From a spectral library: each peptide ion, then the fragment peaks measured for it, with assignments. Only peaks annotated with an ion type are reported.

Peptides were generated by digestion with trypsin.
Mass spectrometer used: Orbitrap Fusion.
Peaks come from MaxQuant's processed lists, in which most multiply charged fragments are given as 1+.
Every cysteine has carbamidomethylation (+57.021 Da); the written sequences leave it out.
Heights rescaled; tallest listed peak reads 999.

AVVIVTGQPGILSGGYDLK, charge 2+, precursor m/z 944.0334
129.1023	123	y1-H2O
130.0868	75	y1-NH3
136.0760	102	Imm-Y
143.1181	92	a2
147.1126	123	y1
171.1131	381	b2
185.1652	114	internal VI-CO
201.1231	63	internal VT
213.1605	152	internal VI
260.1964	172	y2
270.1812	970	b3
287.1371	52	internal TGQ
312.2259	96	internal VVI
355.2722	119	a4
383.2667	570	b4
482.3333	152	b5
583.3877	56	b6
595.3056	56	y5
652.3229	93	y6
721.3397	223	y7-H2O
739.3572	245	y7
852.4426	194	y8
1119.5992	999	y11
1304.6646	141	y13
1405.7242	171	y14
1504.8007	118	y15
Posterior probability: 0.99

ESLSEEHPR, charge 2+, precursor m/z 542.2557
110.0718	228	Imm-H
175.1193	320	y1
189.0877	115	a2
199.0710	308	b2-H2O
217.0821	266	b2
272.1716	616	y2
409.2315	273	y3
667.3159	290	y5
754.3497	999	y6
Posterior probability: 0.99